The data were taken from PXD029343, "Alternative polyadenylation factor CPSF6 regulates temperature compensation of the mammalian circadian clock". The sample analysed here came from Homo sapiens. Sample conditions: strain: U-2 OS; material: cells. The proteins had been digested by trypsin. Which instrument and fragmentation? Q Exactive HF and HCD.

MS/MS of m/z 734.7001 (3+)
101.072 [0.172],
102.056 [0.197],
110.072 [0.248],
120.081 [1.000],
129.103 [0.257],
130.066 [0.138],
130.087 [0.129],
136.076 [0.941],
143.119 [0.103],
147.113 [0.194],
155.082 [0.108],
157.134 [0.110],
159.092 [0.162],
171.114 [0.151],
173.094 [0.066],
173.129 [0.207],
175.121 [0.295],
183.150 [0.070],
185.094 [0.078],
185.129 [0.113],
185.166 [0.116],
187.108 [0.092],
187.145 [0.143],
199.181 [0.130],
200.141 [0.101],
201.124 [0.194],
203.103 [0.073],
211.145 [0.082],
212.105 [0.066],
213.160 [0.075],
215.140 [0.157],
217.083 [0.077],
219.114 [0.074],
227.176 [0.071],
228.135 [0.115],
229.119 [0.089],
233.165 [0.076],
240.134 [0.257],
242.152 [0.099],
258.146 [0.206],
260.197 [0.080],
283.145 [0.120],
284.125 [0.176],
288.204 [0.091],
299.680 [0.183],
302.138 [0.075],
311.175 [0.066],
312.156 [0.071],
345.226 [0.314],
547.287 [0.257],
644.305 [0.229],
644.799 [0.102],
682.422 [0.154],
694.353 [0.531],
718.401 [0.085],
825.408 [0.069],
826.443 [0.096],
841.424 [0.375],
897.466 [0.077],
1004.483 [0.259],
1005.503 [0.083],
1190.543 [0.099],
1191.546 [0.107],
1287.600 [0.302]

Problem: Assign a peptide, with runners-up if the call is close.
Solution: GSLLAATTEAPGEYFFSDGIR (confidence 0.99)

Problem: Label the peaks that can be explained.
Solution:
120.08	Imm-F
136.08	Imm-Y
694.35	y6
841.42	y7
345.23	y3
1287.60	y11
175.12	y1
1004.48	y8
547.29	y5
240.13	b3-18
644.31	y11^2
173.13	int SL-28
258.15	b3
102.06	Imm-E
201.12	int SL
284.13	int PGE
171.11	int GI
199.18	int LL-28
185.13	int LA
157.13	int LA-28
155.08	int PG
1191.55	y10 iso1
143.12	int GI-28
1190.54	y10
826.44	b9-18
288.20	y2
185.09	int TT-18
897.47	b10-18
302.14	int TEA
203.10	int TT
227.18	int LL
173.09	int AT